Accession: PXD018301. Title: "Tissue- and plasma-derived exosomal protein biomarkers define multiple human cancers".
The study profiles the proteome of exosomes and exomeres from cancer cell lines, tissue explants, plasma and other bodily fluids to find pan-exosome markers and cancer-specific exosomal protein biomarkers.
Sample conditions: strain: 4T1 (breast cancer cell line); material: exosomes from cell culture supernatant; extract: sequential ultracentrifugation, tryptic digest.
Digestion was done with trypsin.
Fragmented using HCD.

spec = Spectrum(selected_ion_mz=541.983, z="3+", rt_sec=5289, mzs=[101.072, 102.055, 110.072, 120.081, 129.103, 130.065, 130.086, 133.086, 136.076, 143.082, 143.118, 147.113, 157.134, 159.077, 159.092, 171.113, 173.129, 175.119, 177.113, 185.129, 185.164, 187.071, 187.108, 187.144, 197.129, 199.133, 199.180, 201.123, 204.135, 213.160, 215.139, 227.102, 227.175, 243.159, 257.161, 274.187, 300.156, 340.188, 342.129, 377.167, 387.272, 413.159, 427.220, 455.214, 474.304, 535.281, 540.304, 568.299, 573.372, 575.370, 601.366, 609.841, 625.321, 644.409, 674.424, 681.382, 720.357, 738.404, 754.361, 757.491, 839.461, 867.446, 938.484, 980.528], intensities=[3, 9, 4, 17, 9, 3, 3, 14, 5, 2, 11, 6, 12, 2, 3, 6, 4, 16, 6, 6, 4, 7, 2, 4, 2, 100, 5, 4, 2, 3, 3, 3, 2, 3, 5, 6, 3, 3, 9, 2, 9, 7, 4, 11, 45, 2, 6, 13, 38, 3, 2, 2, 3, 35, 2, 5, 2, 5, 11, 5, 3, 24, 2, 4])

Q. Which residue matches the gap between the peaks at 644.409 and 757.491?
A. Gap 113.082: leucine or isoleucine (L/I), residue mass 113.084.

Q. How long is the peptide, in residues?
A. Residues: 15.

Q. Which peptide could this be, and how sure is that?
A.
- IPEDILGEIAVSIVR: 99%

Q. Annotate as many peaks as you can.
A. 175.119 = y1; 274.187 = y2; 387.272 = y3; 474.304 = y4; 573.372 = y5; 644.409 = y6; 757.491 = y7; 340.188 = b3; 455.214 = b4; 568.299 = b5; 681.382 = b6; 738.404 = b7; 867.446 = b8; 980.528 = b9; 257.161 = y2-NH3; 427.220 = a4; 540.304 = a5; 300.156 = internal LGE; 342.129 = internal PED; 625.321 = internal PEDILG; 102.055 = imm. E